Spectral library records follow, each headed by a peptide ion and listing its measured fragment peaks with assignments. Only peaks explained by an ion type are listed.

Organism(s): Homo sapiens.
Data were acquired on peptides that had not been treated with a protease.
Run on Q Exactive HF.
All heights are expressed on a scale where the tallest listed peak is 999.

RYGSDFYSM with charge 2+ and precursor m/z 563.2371
104.053 : 999 "imm. M"
120.081 : 277 "imm. F"
136.076 : 611 "imm. Y"
150.059 : 414 "y1"
237.091 : 338 "y2"
579.253 : 366 "b5"
726.318 : 410 "b6"
861.389 : 275 "a7"
889.388 : 349 "b7"
976.415 : 164 "b8"
Chance of being right: 0.99

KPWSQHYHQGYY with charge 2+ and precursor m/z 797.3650
110.072 : 35 "imm. H"
136.076 : 253 "imm. Y"
182.082 : 55 "y1"
226.155 : 50 "b2"
512.212 : 30 "y4-H2O"
667.283 : 53 "y5"
733.317 : 68 "y11^2"
1064.504 : 71 "b8"
1192.564 : 155 "b9"
1249.584 : 153 "b10"
1368.569 : 58 "y10"
1384.661 : 94 "a11"
1412.651 : 165 "b11"
1465.632 : 58 "y11"
1593.723 : 999 "precursor"
Chance of being right: 0.99

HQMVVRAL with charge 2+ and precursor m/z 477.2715
72.082 : 83 "imm. V"
84.045 : 31 "imm. Q-NH3"
86.097 : 505 "imm. L/I"
110.072 : 999 "imm. H"
132.102 : 39 "y1"
203.139 : 31 "y2"
249.098 : 115 "b2-NH3"
266.125 : 243 "b2"
336.201 : 102 "y6-NH3^2"
359.241 : 57 "y3"
458.307 : 50 "y4"
557.375 : 80 "y5"
688.415 : 421 "y6"
816.476 : 265 "y7"
953.535 : 237 "precursor"
Chance of being right: 0.99